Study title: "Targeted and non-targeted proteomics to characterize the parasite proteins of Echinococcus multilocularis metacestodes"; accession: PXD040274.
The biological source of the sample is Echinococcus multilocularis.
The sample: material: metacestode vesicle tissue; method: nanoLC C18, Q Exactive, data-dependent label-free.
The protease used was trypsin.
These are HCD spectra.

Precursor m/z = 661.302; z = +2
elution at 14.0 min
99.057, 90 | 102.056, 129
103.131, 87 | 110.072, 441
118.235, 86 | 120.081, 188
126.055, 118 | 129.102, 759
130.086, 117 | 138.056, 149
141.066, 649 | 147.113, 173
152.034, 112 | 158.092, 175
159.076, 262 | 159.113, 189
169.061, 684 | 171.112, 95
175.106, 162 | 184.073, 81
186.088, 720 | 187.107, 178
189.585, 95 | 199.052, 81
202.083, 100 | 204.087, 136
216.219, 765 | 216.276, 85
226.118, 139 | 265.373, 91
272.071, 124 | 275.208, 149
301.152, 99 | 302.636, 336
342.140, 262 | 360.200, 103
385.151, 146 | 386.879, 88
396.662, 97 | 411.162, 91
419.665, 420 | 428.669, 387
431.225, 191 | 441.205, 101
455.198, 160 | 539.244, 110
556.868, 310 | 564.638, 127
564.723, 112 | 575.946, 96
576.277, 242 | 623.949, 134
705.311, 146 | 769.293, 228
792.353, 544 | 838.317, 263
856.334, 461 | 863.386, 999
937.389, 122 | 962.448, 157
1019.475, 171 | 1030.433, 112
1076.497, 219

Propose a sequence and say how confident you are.
TGSGGVASESEANR 0.99

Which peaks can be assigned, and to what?
102.056 immonium E; 141.066 b2-H2O; 158.092 y1-NH3; 159.076 b2; 184.073 int. GSG-H2O; 202.083 int. GSG; 301.152 int. SGGV; 342.140 b5-H2O; 360.200 y3; 441.205 b6-H2O; 576.277 y5; 705.311 y6; 792.353 y7; 863.386 y8; 962.448 y9; 1019.475 y10; 1076.497 y11

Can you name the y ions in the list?
y3, y5, y6, y7, y8, y9, y10 and y11.

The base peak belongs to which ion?
mz=863.386; ion=y8; description=the last 8 residues (ASESEANR), charge 1+